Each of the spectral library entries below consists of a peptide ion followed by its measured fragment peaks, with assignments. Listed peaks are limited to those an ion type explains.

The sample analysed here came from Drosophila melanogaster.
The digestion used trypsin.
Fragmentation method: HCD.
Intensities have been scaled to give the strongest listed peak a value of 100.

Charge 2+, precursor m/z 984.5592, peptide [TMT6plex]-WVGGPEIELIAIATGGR
112.087(7) <R-NH3 immonium>
158.093(7) <y1-NH3>
159.092(15) <W immonium>
175.119(27) <y1>
212.104(6) <GGP internal>
230.171(100) <cleaved tag>
284.125(6) <GPE internal>
388.256(18) <a1>
416.251(45) <b1>
461.248(5) <y5>
515.318(20) <b2>
572.343(10) <b3>
629.362(9) <b4>
645.367(8) <y7>
855.458(9) <b6>
871.537(6) <y9>
968.538(6) <b7>
1097.585(9) <b8>
1098.589(10) <b8 isotope>
1210.670(7) <b9>
1453.801(13) <y15>
1552.872(10) <y16>
Reliability: 0.99

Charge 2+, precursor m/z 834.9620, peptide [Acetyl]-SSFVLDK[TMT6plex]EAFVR
112.087(4) <R-NH3 immonium>
120.081(100) <F immonium>
158.093(5) <y1-NH3>
175.119(37) <y1>
199.072(15) <b2-H2O>
201.124(4) <LD-CO internal>
207.113(7) <SF-CO internal>
217.082(8) <b2>
229.119(5) <LD internal>
230.170(44) <cleaved tag>
235.108(5) <SF internal>
257.161(5) <y2-NH3>
336.156(9) <a3>
346.140(15) <b3-H2O>
364.151(22) <b3>
463.219(9) <b4>
487.309(9) <K[TMT6plex]E internal>
489.801(32) <y6^2+>
492.293(18) <y4>
558.345(4) <K[TMT6plex]EA internal>
621.338(4) <y5>
653.391(4) <y9^2+>
705.416(5) <K[TMT6plex]EAF internal>
715.421(6) <LDK[TMT6plex]E internal>
770.441(4) <y11^2+>
978.594(10) <y6>
1093.625(8) <y7>
1177.635(6) <b8>
1189.681(6) <y8-NH3>
1206.707(16) <y8>
1248.667(5) <b9>
1305.776(8) <y9>
Reliability: 0.99

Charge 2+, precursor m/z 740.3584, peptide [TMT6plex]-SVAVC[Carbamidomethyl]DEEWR
102.055(12) <E immonium>
112.087(7) <R-NH3 immonium>
133.043(14) <C(cam) immonium>
143.118(29) <VA-CO internal>
157.108(9) <y1-H2O>
158.093(34) <y1-NH3>
159.092(98) <W immonium>
171.113(6) <VA internal>
175.119(99) <y1>
217.082(7) <DE-CO internal>
230.170(100) <cleaved tag>
245.077(8) <DE internal>
259.093(9) <EE internal>
276.065(28) <C[Carbamidomethyl]D internal>
289.207(30) <a1>
317.202(64) <b1>
344.172(29) <y2-NH3>
361.198(72) <y2>
388.276(16) <a2>
405.108(21) <C[Carbamidomethyl]DE internal>
416.270(45) <b2>
459.313(15) <a3>
469.297(9) <b3-H2O>
472.229(7) <y3-H2O>
487.308(78) <b3>
490.241(13) <y3>
534.150(6) <C[Carbamidomethyl]DEE internal>
586.376(29) <b4>
619.283(30) <y4>
717.286(7) <y5-NH3>
861.435(32) <b6>
Reliability: 0.99

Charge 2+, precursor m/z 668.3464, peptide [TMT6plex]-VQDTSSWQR
112.087(10) <R-NH3 immonium>
158.093(14) <y1-NH3>
159.092(48) <W immonium>
175.119(58) <y1>
230.171(100) <cleaved tag>
244.093(4) <QD internal>
274.119(4) <SW internal>
286.151(13) <y2-NH3>
301.244(24) <a1>
303.177(5) <y2>
329.239(21) <b1>
457.298(12) <b2>
489.255(5) <y3>
572.325(32) <b3>
576.287(5) <y4>
659.341(8) <p-H2O^2+>
663.319(5) <y5>
673.373(9) <b4>
742.397(7) <b5-H2O>
760.405(17) <b5>
764.370(47) <y6>
819.444(11) <a6>
829.428(15) <b6-H2O>
847.438(25) <b6>
879.398(10) <y7>
990.427(8) <y8-NH3>
1005.525(9) <a7>
1007.456(19) <y8>
1033.513(5) <b7>
Reliability: 0.99

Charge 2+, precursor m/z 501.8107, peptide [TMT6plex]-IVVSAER
102.055(9) <E immonium>
112.087(13) <R-NH3 immonium>
158.093(28) <y1-NH3>
175.119(81) <y1>
230.170(100) <cleaved tag>
268.166(5) <VVS-H2O internal>
286.176(6) <VVS internal>
287.135(11) <y2-NH3>
288.119(5) <SAE internal>
315.259(27) <a1>
343.254(41) <b1>
358.172(7) <y3-NH3>
375.199(4) <y3>
414.328(5) <a2>
442.323(39) <b2>
445.204(7) <y4-NH3>
462.230(6) <y4>
541.391(25) <b3>
561.299(7) <y5>
600.430(4) <a4>
610.412(15) <b4-H2O>
628.423(26) <b4>
660.367(14) <y6>
Reliability: 0.99